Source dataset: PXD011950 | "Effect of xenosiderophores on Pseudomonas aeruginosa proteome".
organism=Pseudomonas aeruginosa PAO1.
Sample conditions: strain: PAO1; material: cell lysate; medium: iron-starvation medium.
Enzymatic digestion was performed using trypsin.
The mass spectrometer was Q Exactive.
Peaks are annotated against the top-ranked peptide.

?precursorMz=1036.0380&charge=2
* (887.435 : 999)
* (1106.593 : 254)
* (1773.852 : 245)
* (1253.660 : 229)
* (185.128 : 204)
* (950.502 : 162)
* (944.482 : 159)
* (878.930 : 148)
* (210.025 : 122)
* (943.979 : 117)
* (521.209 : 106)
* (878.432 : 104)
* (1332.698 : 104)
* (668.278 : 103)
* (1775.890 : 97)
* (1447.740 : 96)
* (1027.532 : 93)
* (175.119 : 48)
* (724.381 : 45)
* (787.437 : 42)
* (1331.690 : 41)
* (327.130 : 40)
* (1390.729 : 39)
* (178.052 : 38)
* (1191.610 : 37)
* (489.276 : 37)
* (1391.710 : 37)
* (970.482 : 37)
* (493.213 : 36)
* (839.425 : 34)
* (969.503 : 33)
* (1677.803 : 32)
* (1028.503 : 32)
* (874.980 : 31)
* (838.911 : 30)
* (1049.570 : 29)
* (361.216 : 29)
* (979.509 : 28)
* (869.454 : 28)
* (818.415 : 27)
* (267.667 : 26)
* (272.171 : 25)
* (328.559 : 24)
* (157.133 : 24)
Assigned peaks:
- y1, 175.119
- y3, 361.216
- y4, 489.276
- y7, 787.437
- y8, 950.502
- y9, 1049.570
- y10, 1106.593
- y11, 1253.660
- y12, 1390.729
- y13, 1447.740
- y13++, 724.381
- y16++, 838.911
- y17, 1773.852
- y17++, 887.435
- y18++, 943.979
- b2, 185.128
- b9, 818.415
- y17-H2O++, 878.432
- y17-NH3++, 878.930
- y19-H2O++, 970.482
- a2, 157.133
- precursor-NH3++, 1027.532
- int. PGGD, 327.130
- int. PGGDGH, 521.209
- y18++ isotope, 944.482
Likeliest peptide: IAIPGGDGHFGVYNAIQSVR (0.99)
PTMs: none
Calculated monoisotopic mass: 2070.0647 Da
Precursor mass error: -1.6 ppm
Share of listed intensity explained: 79%
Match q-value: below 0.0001
Taxon: Pseudomonas aeruginosa
Measured neutral mass: 2070.061 Da
Order taken from the database: I1-A2, G5-D7, N14-I16, S18-V19